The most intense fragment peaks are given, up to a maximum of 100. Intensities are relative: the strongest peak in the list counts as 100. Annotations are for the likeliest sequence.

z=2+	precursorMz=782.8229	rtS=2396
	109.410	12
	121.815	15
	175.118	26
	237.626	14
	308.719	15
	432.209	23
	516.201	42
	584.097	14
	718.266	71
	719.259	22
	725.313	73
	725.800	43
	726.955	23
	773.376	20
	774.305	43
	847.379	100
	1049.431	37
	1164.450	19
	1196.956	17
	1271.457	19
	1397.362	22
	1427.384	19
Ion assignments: 847.379 -> y10; 725.313 -> y15²⁺; 718.266 -> b6; 774.305 -> p-NH3²⁺; 516.201 -> b4; 1049.431 -> y12; 175.118 -> y1; 1164.450 -> y13
Sequence: DREDSDGSWGGGGGGR (0.90)
Mods: none | Chemical formula: C60H89N23O27 | Theoretical neutral mass: 1563.6298 Da | Share of listed intensity explained: 60% | Bonds covered: 5 of 15 | Source protein: Eukaryotic translation initiation factor 4B2 (EIF4B2, Q9SAD7) | Location: 119-134 | Precursor neutral mass: 1563.631 Da | Order not fixed by the main ion series: R2-E3, S5-D6, G7-G15

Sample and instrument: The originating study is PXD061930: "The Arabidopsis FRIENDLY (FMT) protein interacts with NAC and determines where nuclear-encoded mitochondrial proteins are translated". Source species: Arabidopsis thaliana. Conditions of this sample: material: seedlings; time: 8 days growth, 6 h biotin labelling; medium: liquid medium; extract: streptavidin-purified biotinylated proteins, on-bead trypsin digest. The enzyme used for digestion was trypsin. Recorded on Q Exactive Plus.